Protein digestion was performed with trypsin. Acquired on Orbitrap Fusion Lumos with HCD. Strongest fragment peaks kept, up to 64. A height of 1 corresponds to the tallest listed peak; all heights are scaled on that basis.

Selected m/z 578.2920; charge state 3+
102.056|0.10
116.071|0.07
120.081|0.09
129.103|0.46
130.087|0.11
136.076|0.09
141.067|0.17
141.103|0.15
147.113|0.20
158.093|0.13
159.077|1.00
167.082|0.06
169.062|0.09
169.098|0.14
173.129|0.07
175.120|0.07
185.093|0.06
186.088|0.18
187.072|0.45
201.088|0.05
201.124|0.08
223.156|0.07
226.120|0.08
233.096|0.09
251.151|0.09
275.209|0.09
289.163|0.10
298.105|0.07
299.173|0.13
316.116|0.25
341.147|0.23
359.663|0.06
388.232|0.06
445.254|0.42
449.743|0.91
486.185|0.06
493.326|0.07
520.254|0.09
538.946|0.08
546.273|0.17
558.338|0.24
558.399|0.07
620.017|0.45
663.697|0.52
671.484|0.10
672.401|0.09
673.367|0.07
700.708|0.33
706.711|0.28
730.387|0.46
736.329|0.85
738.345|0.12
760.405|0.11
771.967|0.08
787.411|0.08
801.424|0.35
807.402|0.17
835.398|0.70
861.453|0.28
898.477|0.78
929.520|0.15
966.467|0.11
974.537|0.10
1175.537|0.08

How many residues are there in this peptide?
The peptide is 18 residues long.

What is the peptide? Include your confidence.
HIGPDTDVPAGDIGVGGR (prob. 0.99)

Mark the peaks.
141.103 is int PA-CO, 158.093 is y1-NH3, 169.098 is int PA, 175.120 is y1, 223.156 is a2, 226.120 is int PAG, 251.151 is b2, 289.163 is y3, 341.147 is int PAGD, 359.663 is b7-H2O^2, 388.232 is y4, 445.254 is y5, 449.743 is y10^2, 520.254 is b5, 558.338 is y6, 673.367 is y7, 730.387 is y8, 736.329 is b7, 801.424 is y9, 807.402 is a8, 835.398 is b8, 898.477 is y10, 1175.537 is b12

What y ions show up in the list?
y1, y3, y4, y5, y6, y7, y8, y9 and y10.

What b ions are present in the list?
b2, b5, b7, b8 and b12.

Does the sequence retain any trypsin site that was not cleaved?
No missed cleavages.

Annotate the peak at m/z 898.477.
m/z 898.477 is assigned as y10, that is, the last 10 residues (PAGDIGVGGR), charge 1+.